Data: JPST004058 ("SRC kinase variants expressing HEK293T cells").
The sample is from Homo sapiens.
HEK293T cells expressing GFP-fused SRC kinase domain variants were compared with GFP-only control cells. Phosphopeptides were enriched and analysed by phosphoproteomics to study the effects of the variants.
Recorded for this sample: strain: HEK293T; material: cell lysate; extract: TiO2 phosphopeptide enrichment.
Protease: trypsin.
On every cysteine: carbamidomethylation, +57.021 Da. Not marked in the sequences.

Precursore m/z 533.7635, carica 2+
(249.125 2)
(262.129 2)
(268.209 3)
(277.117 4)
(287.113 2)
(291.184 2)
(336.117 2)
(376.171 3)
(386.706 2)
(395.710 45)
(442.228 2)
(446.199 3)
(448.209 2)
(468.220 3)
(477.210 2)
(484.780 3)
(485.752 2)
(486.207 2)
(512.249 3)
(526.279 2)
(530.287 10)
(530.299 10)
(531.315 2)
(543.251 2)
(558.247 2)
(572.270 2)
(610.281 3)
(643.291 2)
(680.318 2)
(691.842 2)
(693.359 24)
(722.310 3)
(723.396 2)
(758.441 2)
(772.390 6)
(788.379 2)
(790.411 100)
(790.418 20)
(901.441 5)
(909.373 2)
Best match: FEPYANPTK (confidence 0.99)
Mods: none
Formula: C50H71N11O15
Calculated monoisotopic mass: 1065.5131 Da
Error: -0.6 ppm
Explained intensity: 69%
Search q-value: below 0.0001
From protein: Heterogeneous nuclear ribonucleoprotein M (HNRNPM, P52272)
Protein positions: 61-69
Stretches of unproven order: F1-E2, A5-N6, P7-K9
Fragment ions:
* 249.125 = a2
* 277.117 = b2
* 386.706 = y7-H2O 2+
* 395.710 = y7 2+
* 442.228 = y4-NH3
* 530.287 = y5
* 693.359 = y6
* 722.310 = b6
* 772.390 = y7-H2O
* 790.411 = y7
* 901.441 = y8-H2O